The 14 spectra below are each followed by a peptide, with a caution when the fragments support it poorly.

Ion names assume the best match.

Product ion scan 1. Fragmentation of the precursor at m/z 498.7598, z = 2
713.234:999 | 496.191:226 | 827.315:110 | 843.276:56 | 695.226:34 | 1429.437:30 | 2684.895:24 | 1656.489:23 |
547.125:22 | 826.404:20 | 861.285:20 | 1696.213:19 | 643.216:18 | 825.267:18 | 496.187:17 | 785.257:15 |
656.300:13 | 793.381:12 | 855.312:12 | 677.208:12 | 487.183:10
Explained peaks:
mz,ion
656.30,y6
826.40,y8
793.38,b8
Potential peptides:
1. VAGIAHDEGK (confidence 90%)
Molecular formula: C42H69N13O15
Theoretical neutral mass: 995.5036 Da
Precursor mass error: +1.4 ppm
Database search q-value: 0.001
Organism: Clostridioides difficile
Order not fixed by the main ion series: V1-A2, G3-I4, A5-E8, G9-K10

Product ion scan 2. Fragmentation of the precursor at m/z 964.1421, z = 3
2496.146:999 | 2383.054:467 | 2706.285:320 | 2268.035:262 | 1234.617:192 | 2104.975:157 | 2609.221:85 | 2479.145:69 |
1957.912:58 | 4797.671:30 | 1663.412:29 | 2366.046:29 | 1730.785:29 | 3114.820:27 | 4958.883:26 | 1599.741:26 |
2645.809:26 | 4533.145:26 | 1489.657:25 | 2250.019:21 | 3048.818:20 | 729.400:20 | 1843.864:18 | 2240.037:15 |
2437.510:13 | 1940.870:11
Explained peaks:
mz,ion
729.40,y7
1234.62,y12
1599.74,y15
1730.79,y16
1843.86,y17
1957.91,y18
2104.98,y19
2268.04,y20
2383.05,y21
2496.15,y22
2609.22,y23
2706.29,y24
1940.87,y18-17
2250.02,y20-18
2366.05,y21-17
Potential peptides:
1. IAPIIDYFNLMSYDFTAGETGPNGRK (confidence 90%)
Molecular formula: C131H196N32O40S
Theoretical neutral mass: 2889.4007 Da
Precursor mass error: +1.3 ppm
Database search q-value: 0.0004
Organism: Clostridioides difficile
Order not fixed by the main ion series: I1-A2, S12-D14, F15-E19, T20-K26

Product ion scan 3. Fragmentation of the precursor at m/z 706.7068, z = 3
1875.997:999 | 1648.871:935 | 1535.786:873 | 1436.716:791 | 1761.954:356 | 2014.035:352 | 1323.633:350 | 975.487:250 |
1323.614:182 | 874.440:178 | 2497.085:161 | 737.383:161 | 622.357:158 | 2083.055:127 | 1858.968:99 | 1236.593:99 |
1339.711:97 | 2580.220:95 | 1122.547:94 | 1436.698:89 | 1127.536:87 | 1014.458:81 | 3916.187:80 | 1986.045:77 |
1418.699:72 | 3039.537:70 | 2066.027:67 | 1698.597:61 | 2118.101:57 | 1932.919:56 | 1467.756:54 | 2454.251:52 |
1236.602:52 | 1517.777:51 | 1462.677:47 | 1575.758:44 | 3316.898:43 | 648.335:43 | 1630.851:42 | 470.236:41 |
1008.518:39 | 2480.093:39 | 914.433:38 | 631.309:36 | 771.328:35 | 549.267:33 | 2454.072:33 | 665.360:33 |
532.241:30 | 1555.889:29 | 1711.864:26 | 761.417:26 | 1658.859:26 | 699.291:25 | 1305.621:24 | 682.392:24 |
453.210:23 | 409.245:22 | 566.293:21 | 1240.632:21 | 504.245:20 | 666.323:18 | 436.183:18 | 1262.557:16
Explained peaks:
mz,ion
409.25,y3
622.36,y5
737.38,y6
874.44,y7
975.49,y8
1236.60,y10
1323.63,y11
1436.72,y12
1535.79,y13
1648.87,y14
1761.95,y15
1876.00,y16
470.24,b4
682.39,b6
1305.62,y11-18
1418.70,y12-18
1517.78,y13-18
1630.85,y14-18
1858.97,y16-17
1986.05,y17-18
453.21,b4-17
566.29,b5-17
665.36,b6-17
2118.10,precursor
Potential peptides:
1. NQNLLVISNFTHDNVVYK (confidence 50%)
2. NQNILVISNFTHDNVVYK (confidence 50%)
I/L variants: identical fragment masses.

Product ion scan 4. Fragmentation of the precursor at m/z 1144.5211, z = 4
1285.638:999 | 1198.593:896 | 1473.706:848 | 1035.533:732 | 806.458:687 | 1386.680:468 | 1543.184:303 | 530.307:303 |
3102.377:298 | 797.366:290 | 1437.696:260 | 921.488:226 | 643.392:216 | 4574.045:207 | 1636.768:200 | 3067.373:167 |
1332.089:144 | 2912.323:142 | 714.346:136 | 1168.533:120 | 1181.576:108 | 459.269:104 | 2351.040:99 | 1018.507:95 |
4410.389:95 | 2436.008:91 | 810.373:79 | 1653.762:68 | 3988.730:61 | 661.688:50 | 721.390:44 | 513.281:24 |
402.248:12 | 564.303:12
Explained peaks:
mz,ion
402.25,y3
459.27,y4
530.31,y5
643.39,y6
806.46,y7
921.49,y8
1035.53,y9
1198.59,y10
1285.64,y11
1386.68,y12
1473.71,y13
1636.77,y14
1653.76,b15
513.28,y5-17
1018.51,y9-17
810.37,y14-17^2
1181.58,b11-18
2351.04,b22-17
Potential peptides:
1. NNEKPSENTGKNPNESVNNNEGYMNYYSTSYNDYIAGLNR (confidence 90%)
Molecular formula: C192H284N56O73S
Theoretical neutral mass: 4573.9953 Da
Precursor mass error: +13.1 ppm
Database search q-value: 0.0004
Organism: Clostridioides difficile
Order not fixed by the main ion series: N1-E15, S16-Y26, L38-R40

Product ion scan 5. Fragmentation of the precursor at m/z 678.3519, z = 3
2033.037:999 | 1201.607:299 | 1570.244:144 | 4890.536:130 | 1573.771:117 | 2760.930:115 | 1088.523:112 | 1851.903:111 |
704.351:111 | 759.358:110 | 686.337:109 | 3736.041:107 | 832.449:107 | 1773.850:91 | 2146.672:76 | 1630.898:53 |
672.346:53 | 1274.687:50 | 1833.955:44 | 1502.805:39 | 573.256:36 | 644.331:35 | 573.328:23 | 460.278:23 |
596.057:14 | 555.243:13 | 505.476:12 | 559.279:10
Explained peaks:
mz,ion
460.28,y4
704.35,y6
832.45,y7
573.33,y10^2
1274.69,y11
1502.81,y13
1630.90,y14
644.33,b6
759.36,b7
1088.52,b10
1201.61,b11
1573.77,b14
1773.85,b16
686.34,y6-18
672.35,precursor-18^3
2033.04,precursor
Potential peptides:
1. AESDKIDESLLKEDAEIK (confidence 99%)
Molecular formula: C86H145N21O35
Theoretical neutral mass: 2032.0212 Da
Precursor mass error: +6.2 ppm
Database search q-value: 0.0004
Organism: Clostridioides difficile
Order not fixed by the main ion series: A1-D4, S9-L10, E13-D14, A15-E16, I17-K18

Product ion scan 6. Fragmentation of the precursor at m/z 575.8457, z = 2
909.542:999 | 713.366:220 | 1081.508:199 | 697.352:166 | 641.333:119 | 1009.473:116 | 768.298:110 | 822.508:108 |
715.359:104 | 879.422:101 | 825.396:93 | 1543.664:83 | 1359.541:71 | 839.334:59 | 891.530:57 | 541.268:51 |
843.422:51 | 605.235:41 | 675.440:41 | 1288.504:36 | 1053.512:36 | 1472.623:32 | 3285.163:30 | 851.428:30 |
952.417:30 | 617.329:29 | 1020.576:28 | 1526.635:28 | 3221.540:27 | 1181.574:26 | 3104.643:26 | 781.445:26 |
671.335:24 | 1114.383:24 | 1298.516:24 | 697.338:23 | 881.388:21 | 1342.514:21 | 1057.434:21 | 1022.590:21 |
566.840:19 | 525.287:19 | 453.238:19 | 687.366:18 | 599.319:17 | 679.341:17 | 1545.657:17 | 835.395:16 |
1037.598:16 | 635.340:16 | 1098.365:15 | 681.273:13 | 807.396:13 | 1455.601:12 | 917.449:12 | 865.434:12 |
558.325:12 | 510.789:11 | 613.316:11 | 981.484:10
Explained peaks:
mz,ion
675.44,y6
822.51,y7
909.54,y8
1037.60,y9
891.53,y8-18
1020.58,y9-17
510.79,y9-17^2
566.84,precursor-18^2
Potential peptides:
1. IQSFVTSLKK (confidence 90%)
Molecular formula: C53H91N13O15
Theoretical neutral mass: 1149.6758 Da
Precursor mass error: +0.9 ppm
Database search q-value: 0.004
Organism: Clostridioides difficile
Order not fixed by the main ion series: V5-K10

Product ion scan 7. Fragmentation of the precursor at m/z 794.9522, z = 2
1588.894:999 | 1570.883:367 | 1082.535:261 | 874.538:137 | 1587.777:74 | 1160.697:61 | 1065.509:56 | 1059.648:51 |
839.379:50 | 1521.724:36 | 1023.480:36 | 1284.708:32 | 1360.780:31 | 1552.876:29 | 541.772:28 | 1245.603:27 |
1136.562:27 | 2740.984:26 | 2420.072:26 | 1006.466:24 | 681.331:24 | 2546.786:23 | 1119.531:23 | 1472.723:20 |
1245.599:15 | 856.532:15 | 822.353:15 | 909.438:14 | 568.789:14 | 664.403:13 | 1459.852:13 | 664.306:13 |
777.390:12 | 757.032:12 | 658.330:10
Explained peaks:
mz,ion
664.40,y6
874.54,y8
1059.65,y10
1160.70,y11
1360.78,y13
1459.85,y14
1284.71,b12
856.53,y8-18
1588.89,precursor
Potential peptides:
1. EVAETGKPILFVGTK (confidence 90%)
Molecular formula: C73H121N17O22
Theoretical neutral mass: 1587.8872 Da
Precursor mass error: +1.7 ppm
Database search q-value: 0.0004
Organism: Clostridioides difficile
Order not fixed by the main ion series: A3-E4, G6-K7, P8-I9, L10-V12, G13-K15

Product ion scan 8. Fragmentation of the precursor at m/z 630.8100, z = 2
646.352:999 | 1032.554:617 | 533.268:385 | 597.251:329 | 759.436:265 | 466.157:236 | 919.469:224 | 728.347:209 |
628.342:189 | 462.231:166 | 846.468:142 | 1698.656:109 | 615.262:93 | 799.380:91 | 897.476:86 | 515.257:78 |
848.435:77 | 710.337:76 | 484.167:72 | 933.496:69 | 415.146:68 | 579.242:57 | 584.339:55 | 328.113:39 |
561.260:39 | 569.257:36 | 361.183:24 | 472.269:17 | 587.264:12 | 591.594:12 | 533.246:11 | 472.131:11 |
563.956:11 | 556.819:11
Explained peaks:
mz,ion
361.18,y3
462.23,y4
533.27,y5
646.35,y6
759.44,y7
846.47,y8
933.50,y9
328.11,b3
415.15,b4
615.26,b6
728.35,b7
799.38,b8
515.26,y5-18
628.34,y6-18
484.17,b5-18
597.25,b6-18
710.34,b7-18
587.26,a6
Potential peptides:
1. (-17.03)-QSESSILATEGR (confidence 99%)
Molecular formula: C51H85N15O22
Theoretical neutral mass: 1259.5994 Da
Precursor mass error: +4.8 ppm
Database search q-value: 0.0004
Organism: Clostridioides difficile
Order not fixed by the main ion series: Q1-E3, E10-R12

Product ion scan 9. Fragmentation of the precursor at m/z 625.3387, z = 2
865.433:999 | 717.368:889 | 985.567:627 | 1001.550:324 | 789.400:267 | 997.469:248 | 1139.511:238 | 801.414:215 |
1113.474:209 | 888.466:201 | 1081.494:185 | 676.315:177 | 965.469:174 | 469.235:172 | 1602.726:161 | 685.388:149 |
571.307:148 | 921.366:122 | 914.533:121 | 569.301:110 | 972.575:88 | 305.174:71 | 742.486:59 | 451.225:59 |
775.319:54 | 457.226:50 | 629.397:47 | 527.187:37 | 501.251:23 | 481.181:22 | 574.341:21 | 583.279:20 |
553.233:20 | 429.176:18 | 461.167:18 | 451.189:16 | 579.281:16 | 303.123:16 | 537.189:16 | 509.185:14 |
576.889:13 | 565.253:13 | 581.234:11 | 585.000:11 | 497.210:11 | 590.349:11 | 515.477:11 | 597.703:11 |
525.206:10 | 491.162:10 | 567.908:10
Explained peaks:
mz,ion
676.32,y6
789.40,y7
888.47,y8
1001.55,y9
Potential peptides:
1. FTIVIGDDELK (confidence 90%)
Molecular formula: C57H92N12O19
Theoretical neutral mass: 1248.6602 Da
Precursor mass error: +2.1 ppm
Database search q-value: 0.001
Organism: Clostridioides difficile
Order not fixed by the main ion series: F1-T2, G6-K11

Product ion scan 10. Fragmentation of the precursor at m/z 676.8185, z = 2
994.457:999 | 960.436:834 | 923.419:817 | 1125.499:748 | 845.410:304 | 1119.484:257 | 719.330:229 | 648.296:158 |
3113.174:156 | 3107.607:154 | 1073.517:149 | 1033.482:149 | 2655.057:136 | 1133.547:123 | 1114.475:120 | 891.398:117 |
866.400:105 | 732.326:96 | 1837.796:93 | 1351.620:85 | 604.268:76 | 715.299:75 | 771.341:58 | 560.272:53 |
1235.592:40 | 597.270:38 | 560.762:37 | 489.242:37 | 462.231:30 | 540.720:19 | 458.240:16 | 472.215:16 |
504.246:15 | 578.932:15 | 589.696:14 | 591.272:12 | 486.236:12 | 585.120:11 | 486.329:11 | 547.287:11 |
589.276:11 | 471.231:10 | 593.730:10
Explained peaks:
mz,ion
462.23,y4
591.27,y5
648.30,y6
719.33,y7
866.40,y8
923.42,y9
994.46,y10
1125.50,y11
891.40,b9
Potential peptides:
1. NLMAGFAGESEAR (confidence 99%)
Molecular formula: C56H89N17O20S
Theoretical neutral mass: 1351.6190 Da
Precursor mass error: +2.5 ppm
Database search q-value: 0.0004
Organism: Clostridioides difficile
Order not fixed by the main ion series: N1-L2, S10-R13

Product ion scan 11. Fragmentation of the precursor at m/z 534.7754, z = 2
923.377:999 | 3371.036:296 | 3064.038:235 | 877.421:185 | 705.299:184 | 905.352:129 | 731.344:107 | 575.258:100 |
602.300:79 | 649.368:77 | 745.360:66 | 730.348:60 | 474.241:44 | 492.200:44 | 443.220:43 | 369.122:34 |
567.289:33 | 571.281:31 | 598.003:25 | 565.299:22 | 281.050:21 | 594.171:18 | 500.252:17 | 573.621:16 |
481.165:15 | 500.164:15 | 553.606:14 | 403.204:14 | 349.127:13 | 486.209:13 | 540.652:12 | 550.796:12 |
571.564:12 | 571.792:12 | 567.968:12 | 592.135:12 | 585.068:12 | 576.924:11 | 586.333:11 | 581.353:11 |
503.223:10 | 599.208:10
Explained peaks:
mz,ion
403.20,y3
474.24,y4
602.30,y5
731.34,y6
877.42,b8-17
Potential peptides:
1. (-17.03)-QIIEQANNR (confidence 90%)
Molecular formula: C44H73N15O16
Theoretical neutral mass: 1067.5360 Da
Precursor mass error: +0.3 ppm
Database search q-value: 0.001
Organism: Clostridioides difficile
Order not fixed by the main ion series: Q1-I3, N7-R9

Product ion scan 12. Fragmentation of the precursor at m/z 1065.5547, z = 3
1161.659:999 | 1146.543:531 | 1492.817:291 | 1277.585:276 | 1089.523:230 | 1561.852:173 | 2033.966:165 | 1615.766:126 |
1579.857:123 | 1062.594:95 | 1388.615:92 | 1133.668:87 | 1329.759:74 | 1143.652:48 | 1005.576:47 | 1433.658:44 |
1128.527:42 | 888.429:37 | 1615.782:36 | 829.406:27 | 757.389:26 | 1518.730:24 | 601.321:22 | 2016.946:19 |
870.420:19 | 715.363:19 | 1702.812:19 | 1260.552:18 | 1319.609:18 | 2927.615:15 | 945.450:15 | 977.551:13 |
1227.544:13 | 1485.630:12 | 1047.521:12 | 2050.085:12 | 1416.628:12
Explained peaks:
mz,ion
601.32,y5
715.36,y6
829.41,y7
1089.52,y9
1146.54,y10
1277.59,y11
1518.73,y13
1615.78,y14
1702.81,y15
2033.97,y18
1005.58,b10
1062.59,b11
1161.66,b12
1329.76,b14
1492.82,b15
1579.86,b16
1128.53,y10-18
1260.55,y11-17
1388.62,y12-17
2016.95,y18-17
1143.65,b12-18
1561.85,b16-18
1133.67,a12
Potential peptides:
1. AIVDSVLLGHGVPAYSPLQMGPYNNPDIEK (confidence 90%)
Molecular formula: C144H224N36O44S
Theoretical neutral mass: 3193.6118 Da
Precursor mass error: +9.5 ppm
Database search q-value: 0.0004
Organism: Clostridioides difficile
Order not fixed by the main ion series: A1-H10, P13-A14, L18-Q19, P22-Y23, P26-K30

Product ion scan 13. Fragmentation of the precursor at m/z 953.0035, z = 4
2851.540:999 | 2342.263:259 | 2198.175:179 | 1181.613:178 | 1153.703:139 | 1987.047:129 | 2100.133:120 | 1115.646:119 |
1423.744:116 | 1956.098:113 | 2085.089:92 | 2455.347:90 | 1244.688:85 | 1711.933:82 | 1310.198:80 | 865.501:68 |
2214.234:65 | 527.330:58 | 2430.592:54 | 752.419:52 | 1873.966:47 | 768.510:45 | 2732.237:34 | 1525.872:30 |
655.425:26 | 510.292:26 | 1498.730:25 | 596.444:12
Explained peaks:
mz,ion
527.33,y5
655.43,y6
768.51,y7
1153.70,y11
1525.87,y15
1711.93,y17
2085.09,y22
2198.18,y23
1498.73,b13
Potential peptides:
1. NGNIILFIDEMHTIIGAGSTGEGSIDASNILKPALAR (confidence 90%)
Molecular formula: C166H274N46O54S
Theoretical neutral mass: 3807.9829 Da
Precursor mass error: +0.5 ppm
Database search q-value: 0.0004
Organism: Clostridioides difficile
Order not fixed by the main ion series: N1-T13, G16-T20, G21-E22, G23-D26, A27-I30, P33-R37

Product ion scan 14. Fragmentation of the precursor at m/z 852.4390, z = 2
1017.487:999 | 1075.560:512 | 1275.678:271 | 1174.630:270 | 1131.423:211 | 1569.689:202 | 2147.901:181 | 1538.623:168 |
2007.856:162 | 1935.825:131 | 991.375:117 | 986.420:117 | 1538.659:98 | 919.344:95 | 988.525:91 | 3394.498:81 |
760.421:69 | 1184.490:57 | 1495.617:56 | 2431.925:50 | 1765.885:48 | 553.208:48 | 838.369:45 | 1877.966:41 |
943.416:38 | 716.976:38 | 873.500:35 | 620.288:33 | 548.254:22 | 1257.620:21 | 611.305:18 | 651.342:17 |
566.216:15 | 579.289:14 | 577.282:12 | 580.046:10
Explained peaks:
mz,ion
760.42,y7
873.50,y8
988.53,y9
1075.56,y10
1174.63,y11
1275.68,y12
611.31,b6-18
Potential peptides:
1. AEDITVSDLSQVALDK (confidence 90%)
Molecular formula: C72H122N18O29
Theoretical neutral mass: 1702.8625 Da
Precursor mass error: +0.5 ppm
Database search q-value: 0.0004
Organism: Clostridioides difficile
Order not fixed by the main ion series: A1-I4, S10-K16

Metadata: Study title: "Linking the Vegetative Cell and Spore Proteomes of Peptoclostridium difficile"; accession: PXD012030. The sample under study is from Clostridioides difficile 630. Enzyme used for proteolysis: trypsin.